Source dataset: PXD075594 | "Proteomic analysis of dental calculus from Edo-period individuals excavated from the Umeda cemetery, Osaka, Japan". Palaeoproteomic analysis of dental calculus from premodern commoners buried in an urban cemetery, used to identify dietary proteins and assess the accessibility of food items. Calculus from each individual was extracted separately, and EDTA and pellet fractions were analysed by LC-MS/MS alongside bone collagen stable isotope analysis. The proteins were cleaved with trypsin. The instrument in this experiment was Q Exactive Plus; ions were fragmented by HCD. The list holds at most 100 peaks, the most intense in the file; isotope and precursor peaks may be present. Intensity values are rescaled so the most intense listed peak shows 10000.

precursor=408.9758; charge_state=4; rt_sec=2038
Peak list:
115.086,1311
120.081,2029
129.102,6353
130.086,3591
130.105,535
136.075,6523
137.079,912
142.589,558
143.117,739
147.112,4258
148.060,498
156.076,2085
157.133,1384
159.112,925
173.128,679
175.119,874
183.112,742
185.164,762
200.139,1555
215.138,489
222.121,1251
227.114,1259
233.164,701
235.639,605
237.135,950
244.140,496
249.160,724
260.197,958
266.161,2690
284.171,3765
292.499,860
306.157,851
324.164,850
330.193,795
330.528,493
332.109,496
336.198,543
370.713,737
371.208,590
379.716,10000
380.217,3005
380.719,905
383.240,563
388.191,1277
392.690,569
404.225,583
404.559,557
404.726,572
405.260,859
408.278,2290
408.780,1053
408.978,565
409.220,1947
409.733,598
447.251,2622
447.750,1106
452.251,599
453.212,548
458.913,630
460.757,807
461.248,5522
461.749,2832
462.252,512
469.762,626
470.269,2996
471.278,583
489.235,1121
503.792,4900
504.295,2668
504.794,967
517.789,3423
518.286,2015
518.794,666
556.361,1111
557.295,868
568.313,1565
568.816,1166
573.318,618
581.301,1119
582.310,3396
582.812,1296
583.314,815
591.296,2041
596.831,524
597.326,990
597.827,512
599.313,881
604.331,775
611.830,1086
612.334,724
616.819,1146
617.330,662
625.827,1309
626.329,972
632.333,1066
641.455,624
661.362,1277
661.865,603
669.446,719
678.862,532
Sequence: SRSGTIRYIESVHK
ID confidence: 99%
PTMs: none
Formula: C70H117N23O22
Calculated monoisotopic mass: 1631.8744 Da
Intensity explained: 56%
Bond coverage: 10 of 13
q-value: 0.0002
Residues the ladder does not order: S1-R2, S3-G4, I6-R7
Ions assigned:
m/z 129.10: y1-18
m/z 130.09: y1-17
m/z 130.11: y1-18 iso1
m/z 136.08: Imm-Y
m/z 137.08: Imm-Y iso1
m/z 142.59: y2^2+
m/z 147.11: y1
m/z 215.14: internal-TI
m/z 227.11: b2-17
m/z 235.64: y4^2+
m/z 237.14: internal-VH
m/z 244.14: b2
m/z 266.16: y2-18
m/z 284.17: y2
m/z 306.16: internal-SVH-18
m/z 324.16: internal-SVH
m/z 370.71: b7-18^2+
m/z 379.72: b7^2+
m/z 380.22: b7^2+ iso1
m/z 380.72: b7^2+ iso2
m/z 383.24: y3
m/z 388.19: b4
m/z 408.98: precursor^4+
m/z 453.21: internal-ESVH
m/z 461.25: b8^2+
m/z 461.75: b8^2+ iso1
m/z 462.25: b8^2+ iso2
m/z 470.27: y4
m/z 489.24: b5
m/z 517.79: b9^2+
m/z 518.29: b9^2+ iso1
m/z 581.30: y5-18
m/z 582.31: b10^2+
m/z 582.81: b10^2+ iso1
m/z 583.31: b10^2+ iso2
m/z 599.31: y5
m/z 616.82: b11-18^2+
m/z 625.83: b11^2+
m/z 626.33: b11^2+ iso1